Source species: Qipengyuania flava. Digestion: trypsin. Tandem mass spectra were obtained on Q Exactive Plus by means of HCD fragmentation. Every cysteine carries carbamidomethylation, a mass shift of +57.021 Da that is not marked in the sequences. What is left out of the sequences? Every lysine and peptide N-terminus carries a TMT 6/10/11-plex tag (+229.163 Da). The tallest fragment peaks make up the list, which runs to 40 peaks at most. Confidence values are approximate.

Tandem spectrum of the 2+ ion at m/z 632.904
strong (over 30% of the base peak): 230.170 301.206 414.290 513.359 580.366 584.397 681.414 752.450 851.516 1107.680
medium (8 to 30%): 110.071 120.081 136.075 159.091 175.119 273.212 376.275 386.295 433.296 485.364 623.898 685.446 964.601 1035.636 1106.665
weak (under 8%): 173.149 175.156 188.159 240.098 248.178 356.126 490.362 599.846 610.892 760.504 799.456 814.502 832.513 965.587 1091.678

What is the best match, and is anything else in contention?
ALVATFGK
Confidence: near certain

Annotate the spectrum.
m/z 230.170: tag ion
m/z 414.290: b2
m/z 301.206: b1
m/z 752.450: y5
m/z 513.359: b3
m/z 584.397: b4
m/z 681.414: y4
m/z 580.366: y3
m/z 851.516: y6
m/z 433.296: y2
m/z 376.275: y1
m/z 273.212: a1
m/z 685.446: b5
m/z 964.601: y7
m/z 386.295: a2
m/z 120.081: Imm-F
m/z 623.898: precursor-H2O(2+)
m/z 485.364: a3
m/z 814.502: b6-H2O
m/z 832.513: b6